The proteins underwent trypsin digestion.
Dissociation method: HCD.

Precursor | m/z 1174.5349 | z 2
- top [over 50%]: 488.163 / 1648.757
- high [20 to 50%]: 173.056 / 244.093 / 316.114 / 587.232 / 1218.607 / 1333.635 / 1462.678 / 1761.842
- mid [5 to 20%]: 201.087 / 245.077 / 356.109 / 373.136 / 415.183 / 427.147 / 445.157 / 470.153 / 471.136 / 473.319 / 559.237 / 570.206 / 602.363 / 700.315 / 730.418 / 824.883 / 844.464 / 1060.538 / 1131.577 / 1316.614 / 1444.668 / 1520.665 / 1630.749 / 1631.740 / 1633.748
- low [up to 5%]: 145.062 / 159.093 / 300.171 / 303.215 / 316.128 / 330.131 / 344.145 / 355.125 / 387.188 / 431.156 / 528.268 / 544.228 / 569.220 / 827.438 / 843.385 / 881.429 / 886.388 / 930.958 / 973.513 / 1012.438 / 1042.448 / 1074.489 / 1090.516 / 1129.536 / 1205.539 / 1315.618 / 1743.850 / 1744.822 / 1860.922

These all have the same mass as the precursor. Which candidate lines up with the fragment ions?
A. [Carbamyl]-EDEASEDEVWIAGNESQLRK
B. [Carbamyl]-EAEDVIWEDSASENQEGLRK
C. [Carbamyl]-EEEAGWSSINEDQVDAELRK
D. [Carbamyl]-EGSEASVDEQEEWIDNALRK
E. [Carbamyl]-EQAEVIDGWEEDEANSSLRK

Answer: B

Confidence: confident
Peak assignments: 145.06 a1; 159.09 W immonium; 173.06 b1; 201.09 internal-AE; 244.09 b2; 245.08 internal-ED; 300.17 internal-IW; 303.22 y2; 316.11 internal-AED; 316.13 internal-WE; 344.15 internal-EDV; 355.13 b3-H2O; 373.14 b3; 415.18 internal-AEDV; 431.16 internal-WED; 470.15 b4-H2O; 473.32 y4; 488.16 b4; 559.24 a5; 569.22 b5-H2O; 587.23 b5; 602.36 y5; 700.32 b6; 730.42 y6; 824.88 y14++; 827.44 y7-NH3; 844.46 y7; 881.43 y15++; 886.39 b7; 930.96 y16++; 973.51 y8; 1060.54 y9; 1131.58 y10; 1218.61 y11; 1315.62 y12-H2O; 1316.61 y12-NH3; 1333.64 y12; 1444.67 y13-H2O; 1462.68 y13; 1630.75 y14-H2O; 1631.74 y14-NH3; 1648.76 y14; 1744.82 y15-NH3; 1761.84 y15; 1860.92 y16